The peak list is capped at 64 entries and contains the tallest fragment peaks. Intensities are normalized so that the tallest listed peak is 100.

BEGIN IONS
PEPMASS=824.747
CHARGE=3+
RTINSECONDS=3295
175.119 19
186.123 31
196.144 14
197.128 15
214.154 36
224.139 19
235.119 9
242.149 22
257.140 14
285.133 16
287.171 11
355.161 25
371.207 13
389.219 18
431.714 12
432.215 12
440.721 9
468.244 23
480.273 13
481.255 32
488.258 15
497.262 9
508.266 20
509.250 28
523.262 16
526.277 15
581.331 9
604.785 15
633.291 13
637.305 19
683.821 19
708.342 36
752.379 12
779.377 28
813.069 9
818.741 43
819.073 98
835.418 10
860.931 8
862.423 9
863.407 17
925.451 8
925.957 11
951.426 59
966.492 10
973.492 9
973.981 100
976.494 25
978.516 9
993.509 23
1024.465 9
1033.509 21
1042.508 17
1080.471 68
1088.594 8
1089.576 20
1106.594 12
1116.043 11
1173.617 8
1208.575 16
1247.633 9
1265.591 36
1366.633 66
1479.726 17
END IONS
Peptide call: QLFHPEQLITGKED[Carbamidomethyl]AANNYAR - moderate, 75% / anything else - very weak, 25%
Neutral mass: 2471.219 Da
Peaks accounted for: 175.119 [y1], 523.262 [y4], 637.305 [y5], 708.342 [y6], 779.377 [y7], 951.426 [y8], 1080.471 [y9], 1208.575 [y10], 604.785 [y10++], 1265.591 [y11], 633.291 [y11++], 1366.633 [y12], 683.821 [y12++], 1479.726 [y13], 860.931 [y15++], 925.451 [y16++], 973.981 [y17++], 1042.508 [y18++], 1116.043 [y19++], 242.149 [b2], 389.219 [b3], 526.277 [b4], 752.379 [b6], 440.721 [b7++], 993.509 [b8], 497.262 [b8++], 1106.594 [b9], 1033.509 [y18-H2O++], 224.139 [b2-H2O], 371.207 [b3-H2O], 508.266 [b4-H2O], 509.250 [b4-NH3], 862.423 [b7-H2O], 863.407 [b7-NH3], 431.714 [b7-H2O++], 976.494 [b8-NH3], 488.258 [b8-H2O++], 1088.594 [b9-H2O], 1089.576 [b9-NH3], 1247.633 [b11-NH3], 966.492 [b17-H2O++], 214.154 [a2], 818.741 [p-H2O+++], 819.073 [p-NH3+++], 186.123 [internal-GK], 235.119 [internal-HP], 257.140 [internal-FH-CO], 285.133 [internal-FH], 287.171 [internal-TGK], 355.161 [internal-PEQ], 468.244 [internal-PEQL], 581.331 [internal-PEQLI], 432.215 [b7-H2O++ iso1], 925.957 [y16++ iso1]

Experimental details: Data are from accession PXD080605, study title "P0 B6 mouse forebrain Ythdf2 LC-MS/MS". Organism: Mus musculus. Sample details: strain: C57BL/6; material: forebrain; time: postnatal day 0; genotype: wild type; treatment: Ythdf2 antibody pull-down; extract: co-immunoprecipitation, in-gel digest. The digest was prepared with trypsin. Instrument: Q Exactive Plus, HCD.